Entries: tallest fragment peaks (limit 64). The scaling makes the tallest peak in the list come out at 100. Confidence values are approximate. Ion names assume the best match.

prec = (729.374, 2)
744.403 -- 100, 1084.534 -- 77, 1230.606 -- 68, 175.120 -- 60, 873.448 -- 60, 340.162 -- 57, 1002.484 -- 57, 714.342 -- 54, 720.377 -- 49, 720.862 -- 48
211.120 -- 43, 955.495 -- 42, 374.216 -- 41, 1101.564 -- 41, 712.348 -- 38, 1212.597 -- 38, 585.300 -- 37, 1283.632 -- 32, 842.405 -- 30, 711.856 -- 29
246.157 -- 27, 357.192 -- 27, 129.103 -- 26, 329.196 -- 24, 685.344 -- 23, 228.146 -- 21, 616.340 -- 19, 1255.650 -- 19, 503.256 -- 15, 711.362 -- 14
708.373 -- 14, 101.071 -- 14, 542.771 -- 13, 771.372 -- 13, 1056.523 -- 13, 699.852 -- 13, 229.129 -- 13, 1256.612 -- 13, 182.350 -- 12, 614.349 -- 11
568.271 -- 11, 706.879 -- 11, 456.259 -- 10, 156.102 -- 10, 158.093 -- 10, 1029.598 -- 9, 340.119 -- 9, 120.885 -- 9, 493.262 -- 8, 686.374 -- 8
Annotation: y1 175.120, y2 246.157, y3 374.216, y4 503.256, y5 616.340, y7 744.403, y8 873.448, y9 1002.484, y10 1101.564, y11 1230.606, b2 228.146, b3 357.192, b4 456.259, b5 585.300, b6 714.342, b7 771.372, b8 842.405, b9 955.495, b10 1084.534, b10^2 542.771, b11 1212.597, b12 1283.632, y1-17 158.093, y2-17 229.129, y12-17^2 685.344, b2-17 211.120, b3-17 340.162, b5-17 568.271, a3 329.196, parent-18^2 720.377, parent-17^2 720.862, imm Q 101.071
Assignment: AREVEEGALEQAR, probability 0.99
Elemental formula: C59H100N20O23 | From protein: 3'-phosphate/5'-hydroxy nucleic acid ligase (SAMN02745219_00991, A0A1M6DNX5) | Measured neutral mass: 1456.733 Da | Specificity: one end was not made by the enzyme | Stretches of unproven order: A1-R2

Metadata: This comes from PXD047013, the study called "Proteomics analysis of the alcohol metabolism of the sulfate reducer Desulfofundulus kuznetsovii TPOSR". Source species: Desulfofundulus sp. TPOSR. Recorded for this sample: strain: TPOSR (DSM 110707); genome: GCF_011393055.1; material: cells; time: mid-exponential phase. Digestion was done with trypsin. Data were collected with HCD fragmentation on Orbitrap Exploris 480.